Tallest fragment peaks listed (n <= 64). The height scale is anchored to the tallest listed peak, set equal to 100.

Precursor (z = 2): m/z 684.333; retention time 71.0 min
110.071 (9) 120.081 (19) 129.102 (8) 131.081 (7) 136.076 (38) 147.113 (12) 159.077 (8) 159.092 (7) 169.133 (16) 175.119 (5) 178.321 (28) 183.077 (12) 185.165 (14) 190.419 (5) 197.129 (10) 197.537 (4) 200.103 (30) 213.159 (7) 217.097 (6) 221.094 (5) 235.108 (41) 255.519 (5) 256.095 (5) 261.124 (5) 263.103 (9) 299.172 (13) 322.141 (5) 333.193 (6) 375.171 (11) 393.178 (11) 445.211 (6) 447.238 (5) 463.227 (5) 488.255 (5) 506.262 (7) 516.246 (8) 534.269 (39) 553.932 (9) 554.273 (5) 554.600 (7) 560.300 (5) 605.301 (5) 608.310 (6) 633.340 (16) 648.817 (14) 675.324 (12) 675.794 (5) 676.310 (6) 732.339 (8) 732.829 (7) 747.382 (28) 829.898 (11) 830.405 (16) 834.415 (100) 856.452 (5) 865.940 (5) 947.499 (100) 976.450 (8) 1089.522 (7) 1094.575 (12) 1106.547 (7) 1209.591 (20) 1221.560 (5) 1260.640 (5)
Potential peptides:
* ASDFLSNVSNWK - high, 99%
Chemical formula: C61H90N16O20
Theoretical neutral mass: 1366.6517 Da
Explained intensity: 44%
Cleavages seen: 10 of 11
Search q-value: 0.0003
Measured neutral mass: 1366.651 Da
Peak labels: 120.081 F immonium, 129.102 y1-H2O+, 131.081 a2+, 147.113 y1+, 159.077 b2+, 159.092 W immonium, 235.108 int(DF-CO), 256.095 b3-H2O+, 263.103 int(DF), 333.193 y2+, 447.238 y3+, 516.246 b5-H2O+, 534.269 y4+, 605.301 y10++, 633.340 y5+, 648.817 y11++, 675.324 parent-H2O++, 747.382 y6+, 947.499 y8+, 1094.575 y9+, 1209.591 y10+, 1221.560 b11+

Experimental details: The study's record names Yarrowia lipolytica and Rhodotorula toruloides. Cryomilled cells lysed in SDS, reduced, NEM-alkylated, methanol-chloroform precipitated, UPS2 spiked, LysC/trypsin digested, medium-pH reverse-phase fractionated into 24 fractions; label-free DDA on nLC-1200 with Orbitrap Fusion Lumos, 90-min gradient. Experimental condition: strain: IFO0880; material: cells; method: label-free data-dependent acquisition, Orbitrap Fusion Lumos. The proteins had been digested by trypsin. MS2 fragmentation method: HCD.